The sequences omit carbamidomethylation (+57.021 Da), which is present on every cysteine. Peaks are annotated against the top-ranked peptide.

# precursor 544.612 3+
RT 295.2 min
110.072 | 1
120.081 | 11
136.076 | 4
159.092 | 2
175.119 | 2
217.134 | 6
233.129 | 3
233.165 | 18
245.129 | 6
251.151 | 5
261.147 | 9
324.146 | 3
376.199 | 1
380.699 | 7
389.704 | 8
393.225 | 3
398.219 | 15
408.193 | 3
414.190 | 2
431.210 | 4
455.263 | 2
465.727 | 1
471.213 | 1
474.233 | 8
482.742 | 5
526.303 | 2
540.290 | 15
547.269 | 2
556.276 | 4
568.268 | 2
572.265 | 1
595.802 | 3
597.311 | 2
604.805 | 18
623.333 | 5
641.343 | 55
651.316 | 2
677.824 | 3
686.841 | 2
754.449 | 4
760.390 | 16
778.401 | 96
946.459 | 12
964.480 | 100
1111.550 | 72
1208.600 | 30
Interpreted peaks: 175.119: y1 +R; 393.225: y3 +FA; 540.290: y4 +F; 641.343: y5 +T; 778.401: y6 +H; 389.704: y6++; 964.480: y7 +W; 482.742: y7++; 1111.550: y8 +F; 556.276: y8++; 1208.600: y9 +P; 604.805: y9++; 376.199: y3-NH3; 623.333: y5-H2O; 760.390: y6-H2O; 380.699: y6-H2O++; 474.233: y7-NH3++; 547.269: y8-H2O++; 595.802: y9-H2O++; 677.824: y10-NH3++; 233.165: a2; 217.134: int(PF-CO); 245.129: int(PF); 324.146: int(WH); 408.193: int(YPF); 431.210: int(PFW); 471.213: int(FWH); 568.268: int(PFWH); 572.265: int(FWHT); 110.072: immonium H; 120.081: immonium F; 136.076: immonium Y; 159.092: immonium W
Interpretation: FIYPFWHTFFAR
Estimated confidence: 0.99
Monoisotopic mass: 1630.8085 Da
Cleavages seen: 8 of 11
Species: Toxoplasma gondii
Residues whose order the peaks leave open: F1-Y3, F10-A11

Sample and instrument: Organisms in this study: Homo sapiens and Toxoplasma gondii RH. Recorded for this sample: strain: RH AP2XII-1 mAID / AP2XI-2 mAID; material: infected human foreskin fibroblast cells; genotype: AP2XII-1 and AP2XI-2 conditional double knockdown (auxin-inducible degron); treatment: indole-3-acetic acid (AP2 depletion); time: 48 h; medium: DMEM with 10% fetal bovine serum. Proteins were digested with trypsin. MS/MS acquired on Q Exactive HF.